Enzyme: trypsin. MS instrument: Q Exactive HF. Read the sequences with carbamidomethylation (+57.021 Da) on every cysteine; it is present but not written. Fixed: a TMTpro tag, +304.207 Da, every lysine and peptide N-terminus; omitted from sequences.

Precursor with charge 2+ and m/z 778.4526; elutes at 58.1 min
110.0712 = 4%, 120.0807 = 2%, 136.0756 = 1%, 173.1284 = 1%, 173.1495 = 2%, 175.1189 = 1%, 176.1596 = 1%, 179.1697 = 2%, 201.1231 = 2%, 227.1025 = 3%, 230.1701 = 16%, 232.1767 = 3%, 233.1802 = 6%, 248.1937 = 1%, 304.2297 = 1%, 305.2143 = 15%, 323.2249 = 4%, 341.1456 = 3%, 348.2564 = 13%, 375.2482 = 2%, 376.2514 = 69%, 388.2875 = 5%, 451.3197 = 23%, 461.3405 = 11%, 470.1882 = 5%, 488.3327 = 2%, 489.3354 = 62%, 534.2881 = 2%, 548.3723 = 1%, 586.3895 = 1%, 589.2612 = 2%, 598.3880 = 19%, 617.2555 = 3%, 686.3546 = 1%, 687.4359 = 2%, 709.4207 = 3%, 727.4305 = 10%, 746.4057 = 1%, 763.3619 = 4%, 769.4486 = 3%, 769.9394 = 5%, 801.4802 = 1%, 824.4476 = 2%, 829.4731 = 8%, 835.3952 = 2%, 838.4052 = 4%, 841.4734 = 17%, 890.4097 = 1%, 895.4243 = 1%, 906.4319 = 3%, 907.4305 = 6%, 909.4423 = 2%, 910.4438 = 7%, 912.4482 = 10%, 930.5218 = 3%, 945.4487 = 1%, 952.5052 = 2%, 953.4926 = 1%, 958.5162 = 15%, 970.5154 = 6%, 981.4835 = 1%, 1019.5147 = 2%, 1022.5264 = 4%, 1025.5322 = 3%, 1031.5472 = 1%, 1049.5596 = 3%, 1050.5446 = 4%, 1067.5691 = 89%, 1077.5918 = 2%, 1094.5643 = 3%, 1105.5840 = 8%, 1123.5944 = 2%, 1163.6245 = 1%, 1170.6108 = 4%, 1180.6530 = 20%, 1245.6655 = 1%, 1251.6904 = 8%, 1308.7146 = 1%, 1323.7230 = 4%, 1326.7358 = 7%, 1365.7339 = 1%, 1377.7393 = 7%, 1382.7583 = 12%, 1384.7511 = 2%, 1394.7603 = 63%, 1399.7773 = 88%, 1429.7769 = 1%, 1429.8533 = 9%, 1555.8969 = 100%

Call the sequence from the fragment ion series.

The precursor's neutral mass is 1554.891 Da, given m/z 778.4526 and charge 2+.

The y ions, taken from the C-terminus, build up from water plus a proton (19.018):
y1 451.3197: +432.3019 = K(+304.21)
y2 598.3880: +147.0683 = F
y3 727.4305: +129.0425 = E
y4 841.4734: +114.0429 = N
y5 970.5154: +129.0420 = E
y6 1067.5691: +97.0537 = P
y7 1180.6530: +113.0839 = L/I
What is left from the last y ion to MH+: 375.24 = A with the terminal +304.21

b ladder from the N-terminus, baseline proton = 1.007:
b1 376.2514: +375.2441 = A with the terminal +304.21
b2 489.3354: +113.0840 = L/I
b3 586.3895: +97.0541 = P
b5 829.4731: +243.0836 = possibly D + Q, or E + N, or G + W (order not shown)
b6 958.5162: +129.0431 = E
b7 1105.5840: +147.0678 = F
Last b ion to whole peptide (MH+, less water): 432.30 = K(+304.21)

Assigned peptide ALPENEFK, theoretical mass 1554.890 Da. The masses do not tell L from I, so that choice is not read from the ladders.

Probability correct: 99%
Identified fragments: 451.3197 y1, 598.3880 y2, 727.4305 y3, 841.4734 y4, 970.5154 y5, 1067.5691 y6, 534.2881 y6++, 1180.6530 y7, 376.2514 b1, 489.3354 b2, 586.3895 b3, 829.4731 b5, 958.5162 b6, 1105.5840 b7, 709.4207 y3-H2O, 824.4476 y4-NH3, 952.5052 y5-H2O, 953.4926 y5-NH3, 1049.5596 y6-H2O, 1050.5446 y6-NH3, 1163.6245 y7-NH3, 348.2564 a1, 461.3405 a2, 801.4802 a5, 930.5218 a6, 1077.5918 a7, 769.4486 precursor-H2O++, 769.9394 precursor-NH3++, 1555.8969 precursor, 227.1025 PE internal, 341.1456 PEN internal, 470.1882 PENE internal, 617.2555 PENEF internal, 120.0807 Imm-F, 305.2143 cleaved tag